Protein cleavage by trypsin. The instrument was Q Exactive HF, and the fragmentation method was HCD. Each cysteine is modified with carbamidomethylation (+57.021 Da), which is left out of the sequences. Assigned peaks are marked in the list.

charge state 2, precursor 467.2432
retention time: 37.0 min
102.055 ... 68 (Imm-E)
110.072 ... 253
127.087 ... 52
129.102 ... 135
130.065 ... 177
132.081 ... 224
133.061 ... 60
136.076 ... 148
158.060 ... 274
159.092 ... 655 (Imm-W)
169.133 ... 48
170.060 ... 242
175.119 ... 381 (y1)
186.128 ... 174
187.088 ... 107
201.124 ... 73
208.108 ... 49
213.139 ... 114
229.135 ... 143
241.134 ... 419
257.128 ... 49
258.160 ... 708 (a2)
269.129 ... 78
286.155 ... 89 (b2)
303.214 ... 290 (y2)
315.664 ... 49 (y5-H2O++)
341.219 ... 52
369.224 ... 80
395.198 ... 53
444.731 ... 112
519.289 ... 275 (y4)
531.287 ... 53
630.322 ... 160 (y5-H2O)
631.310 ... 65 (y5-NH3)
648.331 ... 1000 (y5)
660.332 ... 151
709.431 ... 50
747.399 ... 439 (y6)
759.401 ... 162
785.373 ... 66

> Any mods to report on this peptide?
None.

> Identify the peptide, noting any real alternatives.
WVESEKR - 99%

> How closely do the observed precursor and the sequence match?
Calculation gives m/z 467.2431, hence an error of +0.3 ppm.

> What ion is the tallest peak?
The peak at m/z 648.331 is the ion y5, which here means the last 5 residues (ESEKR), charge 1+.

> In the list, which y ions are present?
y1, y2, y4, y5 and y6.